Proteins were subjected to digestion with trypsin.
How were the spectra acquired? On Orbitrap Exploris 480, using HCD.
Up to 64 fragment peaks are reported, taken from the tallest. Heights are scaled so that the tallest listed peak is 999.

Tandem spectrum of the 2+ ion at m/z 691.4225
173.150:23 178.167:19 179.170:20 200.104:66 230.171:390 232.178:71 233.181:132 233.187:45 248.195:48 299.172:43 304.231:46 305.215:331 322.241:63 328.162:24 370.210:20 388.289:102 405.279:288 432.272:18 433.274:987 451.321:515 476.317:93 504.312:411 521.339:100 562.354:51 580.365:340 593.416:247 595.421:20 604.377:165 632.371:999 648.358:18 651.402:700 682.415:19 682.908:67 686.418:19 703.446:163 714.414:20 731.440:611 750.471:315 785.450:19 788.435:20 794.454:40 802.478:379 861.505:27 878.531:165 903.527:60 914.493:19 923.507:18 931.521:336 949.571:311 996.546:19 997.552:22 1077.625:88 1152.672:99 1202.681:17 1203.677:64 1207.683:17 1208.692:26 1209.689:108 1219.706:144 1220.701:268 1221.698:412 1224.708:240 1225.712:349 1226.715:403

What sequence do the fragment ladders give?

Taking the precursor at m/z 691.4225 with its charge of 2+, we get a neutral mass of 1380.830 Da.

Beginning at water plus a proton (19.018), read the y ions from the C-terminus:
y1 451.321: +432.303 = K(+304.21)
y2 580.365: +129.044 = E
y3 651.402: +71.037 = A
y4 750.471: +99.069 = V
y5 878.531: +128.060 = Q
y6 949.571: +71.040 = A
MH+ minus the last y ion: 432.27 = Q with the terminal +304.21

b ladder as read from the N-terminus, with a proton (1.007) as the base:
b1 433.274: +432.267 = Q with the terminal +304.21
b2 504.312: +71.038 = A
b3 632.371: +128.059 = Q
b4 731.440: +99.069 = V
b5 802.478: +71.038 = A
b6 931.521: +129.043 = E
Delta (MH+ - H2O - last b): 432.31 = K(+304.21)

The spectrum is assigned to (+304.21)-QAQVAEK(+304.21), calculated mass 1380.822 Da.

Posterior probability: 0.99
Peaks accounted for:
200.104 → internal-AQ
299.172 → internal-AQV
305.215 → whole tag
370.210 → internal-AQVA
405.279 → a1
433.274 → b1
451.321 → y1
476.317 → a2
504.312 → b2
562.354 → y2-H2O
580.365 → y2
604.377 → a3
632.371 → b3
651.402 → y3
682.415 → prec-H2O++
682.908 → prec-NH3++
703.446 → a4
714.414 → b4-NH3
731.440 → b4
750.471 → y4
785.450 → b5-NH3
802.478 → b5
861.505 → y5-NH3
878.531 → y5
903.527 → a6
914.493 → b6-NH3
931.521 → b6
949.571 → y6